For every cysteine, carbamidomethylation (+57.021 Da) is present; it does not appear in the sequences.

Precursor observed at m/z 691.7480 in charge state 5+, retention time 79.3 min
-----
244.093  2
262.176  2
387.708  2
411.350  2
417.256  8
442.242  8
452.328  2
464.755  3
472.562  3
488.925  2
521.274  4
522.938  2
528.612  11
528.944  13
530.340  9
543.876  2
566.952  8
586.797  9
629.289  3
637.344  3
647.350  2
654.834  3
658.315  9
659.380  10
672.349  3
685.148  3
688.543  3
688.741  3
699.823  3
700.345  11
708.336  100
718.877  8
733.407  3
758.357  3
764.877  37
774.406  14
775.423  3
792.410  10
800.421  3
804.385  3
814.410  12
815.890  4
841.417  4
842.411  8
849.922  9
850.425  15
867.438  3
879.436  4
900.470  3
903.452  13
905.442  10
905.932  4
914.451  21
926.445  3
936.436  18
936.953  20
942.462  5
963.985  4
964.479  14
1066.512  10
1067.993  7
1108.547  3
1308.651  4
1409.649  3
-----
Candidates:
1. GRLDSELRNMQDLVEDFKNKYEDEINKR, probability 0.99
Mods: none | Chemical formula: C146H236N44O51S | Explained intensity: 74% | Bond coverage: 17 of 27 | Protein's organism: Homo sapiens
Assigned peaks:
-----
244.093  2 int QD
262.176  2 n/a
387.708  2 y6^2+
411.350  2 n/a
417.256  8 y3
442.242  8 b4
452.328  2 n/a
464.755  3 n/a
472.562  3 b12^3+
488.925  2 n/a
521.274  4 b9^2+
522.938  2 n/a
528.612  11 y12^3+
528.944  13 y12^3+ iso1
530.340  9 y4
543.876  2 n/a
566.952  8 y13^3+
586.797  9 b10^2+
629.289  3 n/a
637.344  3 n/a
647.350  2 n/a
654.834  3 y10^2+
658.315  9 b6
659.380  10 y5
672.349  3 n/a
685.148  3 n/a
688.543  3 n/a
688.741  3 n/a
699.823  3 b12-NH3^2+
700.345  11 n/a
708.336  100 b12^2+
718.877  8 y11^2+
733.407  3 n/a
758.357  3 n/a
764.877  37 b13^2+
774.406  14 y6
775.423  3 n/a
792.410  10 y12^2+
800.421  3 n/a
804.385  3 n/a
814.410  12 b14^2+
815.890  4 n/a
841.417  4 y13-NH3^2+
842.411  8 n/a
849.922  9 y13^2+
850.425  15 y13^2+ iso1
867.438  3 n/a
879.436  4 n/a
900.470  3 n/a
903.452  13 y7
905.442  10 y14-H2O^2+
905.932  4 y14-NH3^2+
914.451  21 y14^2+
926.445  3 n/a
936.436  18 b16^2+
936.953  20 n/a
942.462  5 n/a
963.985  4 y15^2+
964.479  14 n/a
1066.512  10 y8
1067.993  7 n/a
1108.547  3 n/a
1308.651  4 y10
1409.649  3 n/a
-----

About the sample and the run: Sample organism: Homo sapiens. Recorded for this sample: material: urine; method: MStern blot, Q Exactive, 75 min gradient, DDA. For digestion, trypsin was used. Fragmented using HCD.